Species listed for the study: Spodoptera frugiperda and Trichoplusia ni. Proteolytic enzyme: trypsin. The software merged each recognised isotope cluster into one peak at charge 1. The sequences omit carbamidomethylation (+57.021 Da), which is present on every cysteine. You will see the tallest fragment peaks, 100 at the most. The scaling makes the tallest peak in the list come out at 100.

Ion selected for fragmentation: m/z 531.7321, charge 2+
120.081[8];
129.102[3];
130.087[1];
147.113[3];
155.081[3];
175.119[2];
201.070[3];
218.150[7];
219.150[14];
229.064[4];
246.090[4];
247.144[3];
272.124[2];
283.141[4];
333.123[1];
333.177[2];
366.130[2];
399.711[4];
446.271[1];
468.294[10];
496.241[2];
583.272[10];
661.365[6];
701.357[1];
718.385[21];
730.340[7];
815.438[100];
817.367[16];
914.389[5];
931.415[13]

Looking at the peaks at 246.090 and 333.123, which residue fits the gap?
Observed 87.033, residue mass 87.032, matched to serine (S).

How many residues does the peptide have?
9 residues in total.

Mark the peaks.
147.113 = y1 +K | 218.150 = y2 +A | 333.177 = y3 +D | 496.241 = y4 +Y | 583.272 = y5 +S | 730.340 = y6 +F | 817.367 = y7 +S | 931.415 = y8 +N | 246.090 = b2 +MN | 333.123 = b3 +S | 129.102 = y1-H2O | 130.087 = y1-NH3 | 914.389 = y8-NH3 | 229.064 = b2-NH3 | 366.130 = internal-SYD | 120.081 = imm. F

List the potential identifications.
MNSFSYDAK
Assignment confidence: high
Lower-ranked matches: none in contention